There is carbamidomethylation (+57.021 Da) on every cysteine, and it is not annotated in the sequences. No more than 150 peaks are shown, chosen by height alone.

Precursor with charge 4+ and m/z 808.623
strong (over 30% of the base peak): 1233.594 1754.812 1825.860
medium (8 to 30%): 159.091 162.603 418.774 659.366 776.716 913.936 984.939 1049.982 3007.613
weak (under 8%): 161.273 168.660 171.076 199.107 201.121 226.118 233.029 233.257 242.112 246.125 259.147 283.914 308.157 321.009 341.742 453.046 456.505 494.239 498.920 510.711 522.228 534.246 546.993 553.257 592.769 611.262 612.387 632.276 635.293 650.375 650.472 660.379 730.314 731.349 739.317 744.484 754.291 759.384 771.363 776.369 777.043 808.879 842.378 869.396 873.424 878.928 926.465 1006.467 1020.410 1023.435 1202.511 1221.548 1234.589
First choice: EHEHVVECISWAPESAHPTISEATGSENK
Est. probability: 90%
Mods: only the fixed ones
Formula: C137H207N39O50S
Share of listed intensity explained: 56%
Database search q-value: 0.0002
Order not shown by the fragments: E1-V5, E7-C8, E14-H17, P18-A23, G25-K29
Peak assignments: Imm-W 159.091, internal-PT 199.107, internal-IS 201.121, b8(2+) 510.711, internal-PESAH 522.228, y5 534.246, y16(3+) 553.257, b5 632.276, y6 635.293, b12-H2O(2+) 730.314, b6 731.349, b12(2+) 739.317, b7-H2O 842.378, y17-NH3(2+) 869.396, y19(2+) 1006.467, b8 1020.410, y20(2+) 1049.982, b10-H2O 1202.511, y12 1233.594, y12+i 1234.589, y17 1754.812, y18 1825.860

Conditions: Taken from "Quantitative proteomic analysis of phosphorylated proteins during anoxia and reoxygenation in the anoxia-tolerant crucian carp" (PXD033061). Source organism: Carassius carassius. Sample details: material: brain; extract: phosphopeptides (TiO2 enrichment). The digest was prepared with trypsin. Instrument: Q Exactive.